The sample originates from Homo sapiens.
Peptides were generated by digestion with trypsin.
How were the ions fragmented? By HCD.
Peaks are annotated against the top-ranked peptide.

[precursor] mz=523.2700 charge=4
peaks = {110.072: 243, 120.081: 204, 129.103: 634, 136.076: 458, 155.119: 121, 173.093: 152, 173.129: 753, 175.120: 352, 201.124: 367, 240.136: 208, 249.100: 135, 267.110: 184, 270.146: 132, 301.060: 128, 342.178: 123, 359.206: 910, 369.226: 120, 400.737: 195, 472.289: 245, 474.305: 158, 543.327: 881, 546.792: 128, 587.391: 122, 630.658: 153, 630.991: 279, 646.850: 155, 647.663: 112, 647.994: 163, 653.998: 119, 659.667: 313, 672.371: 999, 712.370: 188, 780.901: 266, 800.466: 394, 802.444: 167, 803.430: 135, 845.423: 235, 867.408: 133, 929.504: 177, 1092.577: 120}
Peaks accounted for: 175.120: y1 +R, 359.206: y3 +PS, 472.289: y4 +I, 543.327: y5 +A, 672.371: y6 +E, 800.466: y7 +K, 400.737: y7^2, 929.504: y8 +E, 1092.577: y9 +Y, 546.792: y9^2, 646.850: y11^2 +TV, 712.370: y12^2 +M, 780.901: y13^2 +H, 845.423: y14^2 +E, 630.658: y16^3 +TV, 659.667: y17^3 +S, 201.124: b2 +LS, 342.178: y3-17, 173.129: a2, 249.100: int(EH-18), 267.110: int(EH), 110.072: Imm-H, 136.076: Imm-Y, 630.991: y16^3 isotope
Top candidate: LSTVEHMTVYEKEAIPSR
Certainty: 90%
Mods: none; Formula: C91H148N24O30S; Calculated monoisotopic mass: 2089.0514 Da; Mass error: -0.2 ppm; Share of listed intensity explained: 75%; Protein match: Glycerophosphocholine cholinephosphodiesterase ENPP6 (ENPP6, Q6UWR7); Position in protein: 290-307; Organism: Homo sapiens; Precursor neutral mass: 2089.051 Da